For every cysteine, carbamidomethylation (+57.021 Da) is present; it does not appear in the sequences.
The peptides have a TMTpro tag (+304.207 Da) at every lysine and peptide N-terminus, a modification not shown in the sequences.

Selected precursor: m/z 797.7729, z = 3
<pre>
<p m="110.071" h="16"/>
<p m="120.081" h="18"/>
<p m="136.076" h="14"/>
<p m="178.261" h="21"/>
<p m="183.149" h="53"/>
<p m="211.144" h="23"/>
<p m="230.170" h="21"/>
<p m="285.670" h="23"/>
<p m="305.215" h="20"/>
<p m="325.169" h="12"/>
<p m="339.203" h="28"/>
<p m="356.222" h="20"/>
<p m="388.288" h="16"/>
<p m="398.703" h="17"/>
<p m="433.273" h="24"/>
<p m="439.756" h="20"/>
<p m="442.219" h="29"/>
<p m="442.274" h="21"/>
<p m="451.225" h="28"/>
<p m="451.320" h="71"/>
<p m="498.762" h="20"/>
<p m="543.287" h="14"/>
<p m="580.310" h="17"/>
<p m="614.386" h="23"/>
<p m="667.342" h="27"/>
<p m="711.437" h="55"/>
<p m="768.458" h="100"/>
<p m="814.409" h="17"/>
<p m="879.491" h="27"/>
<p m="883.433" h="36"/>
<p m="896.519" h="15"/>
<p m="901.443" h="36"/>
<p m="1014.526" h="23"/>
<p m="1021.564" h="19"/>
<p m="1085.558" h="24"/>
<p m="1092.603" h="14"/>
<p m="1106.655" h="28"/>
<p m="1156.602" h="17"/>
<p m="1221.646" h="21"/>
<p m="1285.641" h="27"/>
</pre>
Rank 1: QM[+15.9949]SFSLAAEPIQGPYK, probability 0.90
Mods: oxidation on M2
Elemental formula: C96[13C]14H173N21[15N]4O31S
Monoisotopic mass: 2390.2801 Da
Backbone bonds with an ion: 14 of 15
Measured neutral mass: 2390.297 Da
Annotated peaks:
<pre>
<p m="110.071" h="16"/> [?]
<p m="120.081" h="18"/> [immonium F]
<p m="136.076" h="14"/> [immonium Y]
<p m="178.261" h="21"/> [?]
<p m="183.149" h="53"/> [int(PI-28)]
<p m="211.144" h="23"/> [int(PI)]
<p m="230.170" h="21"/> [?]
<p m="285.670" h="23"/> [?]
<p m="305.215" h="20"/> [tag ion]
<p m="325.169" h="12"/> [?]
<p m="339.203" h="28"/> [int(PIQ)]
<p m="356.222" h="20"/> [y3^2+]
<p m="388.288" h="16"/> [?]
<p m="398.703" h="17"/> [?]
<p m="433.273" h="24"/> [b1]
<p m="439.756" h="20"/> [?]
<p m="442.219" h="29"/> [?]
<p m="442.274" h="21"/> [?]
<p m="451.225" h="28"/> [?]
<p m="451.320" h="71"/> [y1]
<p m="498.762" h="20"/> [?]
<p m="543.287" h="14"/> [?]
<p m="580.310" h="17"/> [b2]
<p m="614.386" h="23"/> [y2]
<p m="667.342" h="27"/> [b3]
<p m="711.437" h="55"/> [y3]
<p m="768.458" h="100"/> [y4]
<p m="814.409" h="17"/> [b4]
<p m="879.491" h="27"/> [y5-17]
<p m="883.433" h="36"/> [b5-18]
<p m="896.519" h="15"/> [y5]
<p m="901.443" h="36"/> [b5]
<p m="1014.526" h="23"/> [b6]
<p m="1021.564" h="19"/> [b7-64]
<p m="1085.558" h="24"/> [b7]
<p m="1092.603" h="14"/> [b8-64]
<p m="1106.655" h="28"/> [y7]
<p m="1156.602" h="17"/> [b8]
<p m="1221.646" h="21"/> [b9-64]
<p m="1285.641" h="27"/> [b9]
</pre>

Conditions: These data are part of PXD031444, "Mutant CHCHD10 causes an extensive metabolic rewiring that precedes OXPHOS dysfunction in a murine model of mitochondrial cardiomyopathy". Organism(s): Mus musculus. The sample: material: heart. The peptides come from proteins digested with trypsin. Which instrument and fragmentation? Orbitrap Fusion Lumos and HCD.